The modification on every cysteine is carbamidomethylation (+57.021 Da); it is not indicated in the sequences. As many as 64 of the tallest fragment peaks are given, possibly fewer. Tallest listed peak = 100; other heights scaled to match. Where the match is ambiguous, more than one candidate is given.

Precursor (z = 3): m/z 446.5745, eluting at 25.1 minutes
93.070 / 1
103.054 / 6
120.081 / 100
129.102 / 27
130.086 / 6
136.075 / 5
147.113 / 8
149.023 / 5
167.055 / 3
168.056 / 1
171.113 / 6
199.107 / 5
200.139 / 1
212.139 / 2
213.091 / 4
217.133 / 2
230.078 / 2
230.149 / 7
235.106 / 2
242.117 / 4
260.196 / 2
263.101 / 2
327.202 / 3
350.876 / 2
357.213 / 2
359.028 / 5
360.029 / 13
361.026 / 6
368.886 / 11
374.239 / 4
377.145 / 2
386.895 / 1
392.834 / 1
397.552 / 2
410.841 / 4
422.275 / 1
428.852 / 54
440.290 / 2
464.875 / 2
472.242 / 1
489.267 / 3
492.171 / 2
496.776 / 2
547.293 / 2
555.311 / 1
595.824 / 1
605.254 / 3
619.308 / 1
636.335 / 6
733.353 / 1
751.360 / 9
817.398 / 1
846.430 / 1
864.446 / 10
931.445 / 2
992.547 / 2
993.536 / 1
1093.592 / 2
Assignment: FPTKIDFDNIK - 99%
Chemical formula: C63H96N14O18; Monoisotopic mass: 1336.7027 Da; Mass error: -0.8 ppm; Share of listed intensity explained: 62%; Bond coverage: 10 of 10; Protein match: Single-stranded nucleic acid-binding protein (SBP1, P10080); Location: 89-99; Protein's organism: Saccharomyces cerevisiae; Precursor neutral mass: 1336.702 Da; Order taken from the database: none
Fragment annotation:
93.070 / 1 <n/a>
103.054 / 6 <n/a>
120.081 / 100 <F immonium>
129.102 / 27 <y1-H2O>
130.086 / 6 <y1-NH3>
136.075 / 5 <n/a>
147.113 / 8 <y1>
149.023 / 5 <n/a>
167.055 / 3 <n/a>
168.056 / 1 <n/a>
171.113 / 6 <int(PT-CO)>
199.107 / 5 <int(PT)>
200.139 / 1 <n/a>
212.139 / 2 <int(TK-H2O)>
213.091 / 4 <n/a>
217.133 / 2 <a2>
230.078 / 2 <int(DN)>
230.149 / 7 <int(TK)>
235.106 / 2 <int(DF-CO)>
242.117 / 4 <n/a>
260.196 / 2 <y2>
263.101 / 2 <int(DF)>
327.202 / 3 <int(PTK)>
350.876 / 2 <n/a>
357.213 / 2 <y3-NH3>
359.028 / 5 <n/a>
360.029 / 13 <n/a>
361.026 / 6 <n/a>
368.886 / 11 <n/a>
374.239 / 4 <y3>
377.145 / 2 <int(FDN)>
386.895 / 1 <n/a>
392.834 / 1 <n/a>
397.552 / 2 <y10 3+>
410.841 / 4 <n/a>
422.275 / 1 <n/a>
428.852 / 54 <n/a>
440.290 / 2 <int(PTKI)>
464.875 / 2 <n/a>
472.242 / 1 <y4-NH3>
489.267 / 3 <y4>
492.171 / 2 <int(DFDN)>
496.776 / 2 <y8 2+>
547.293 / 2 <y9 2+>
555.311 / 1 <int(PTKID)>
595.824 / 1 <y10 2+>
605.254 / 3 <n/a>
619.308 / 1 <y5-NH3>
636.335 / 6 <y5>
733.353 / 1 <y6-H2O>
751.360 / 9 <y6>
817.398 / 1 <n/a>
846.430 / 1 <y7-H2O>
864.446 / 10 <y7>
931.445 / 2 <n/a>
992.547 / 2 <y8>
993.536 / 1 <n/a>
1093.592 / 2 <y9>

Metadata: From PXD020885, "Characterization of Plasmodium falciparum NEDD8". Sample: Saccharomyces cerevisiae. Conditions of this sample: strain: BY4741; material: anti-HA immunoprecipitate of cell lysate; genotype: rub1 deletion expressing HA-tagged P. falciparum NEDD8; treatment: anti-HA immunoprecipitation; medium: YPD; extract: in-gel tryptic digest. Cleavage enzyme: trypsin. Instrument and fragmentation method: Q Exactive HF, HCD.